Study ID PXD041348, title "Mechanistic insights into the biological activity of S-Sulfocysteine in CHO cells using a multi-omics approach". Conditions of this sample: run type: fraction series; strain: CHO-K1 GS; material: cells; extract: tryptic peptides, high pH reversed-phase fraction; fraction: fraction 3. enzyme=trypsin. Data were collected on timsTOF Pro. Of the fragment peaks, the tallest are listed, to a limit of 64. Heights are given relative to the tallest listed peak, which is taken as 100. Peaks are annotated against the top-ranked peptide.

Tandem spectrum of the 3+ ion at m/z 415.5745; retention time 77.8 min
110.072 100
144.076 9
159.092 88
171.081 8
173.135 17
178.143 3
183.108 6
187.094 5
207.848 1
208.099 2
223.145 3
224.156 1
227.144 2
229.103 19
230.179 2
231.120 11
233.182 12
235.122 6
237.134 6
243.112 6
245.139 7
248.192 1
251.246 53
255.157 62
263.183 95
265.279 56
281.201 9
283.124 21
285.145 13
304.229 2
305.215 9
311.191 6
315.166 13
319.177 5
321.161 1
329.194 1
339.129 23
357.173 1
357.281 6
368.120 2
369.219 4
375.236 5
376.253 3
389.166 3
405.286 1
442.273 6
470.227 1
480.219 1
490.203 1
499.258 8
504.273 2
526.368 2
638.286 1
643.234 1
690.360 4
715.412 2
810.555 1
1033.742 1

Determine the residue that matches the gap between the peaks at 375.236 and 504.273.
The difference is 129.037, which corresponds to glutamate (E), residue mass 129.043.

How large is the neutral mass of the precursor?
By the relation M = (m/z − 1.00728) × 3, M is 1243.702 Da.

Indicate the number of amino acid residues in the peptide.
7 residues long.

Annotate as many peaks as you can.
- 375.236: y3 +SLR
- 504.273: y4 +E
- 690.360: y5 +W
- 442.273: b1 +[TMTpro]-H
- 110.072: imm. H
- 159.092: imm. W
- 305.215: tag ion

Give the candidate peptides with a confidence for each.
[TMTpro]-HIWESLR, 90%

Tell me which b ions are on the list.
b1.

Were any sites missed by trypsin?
Zero missed sites.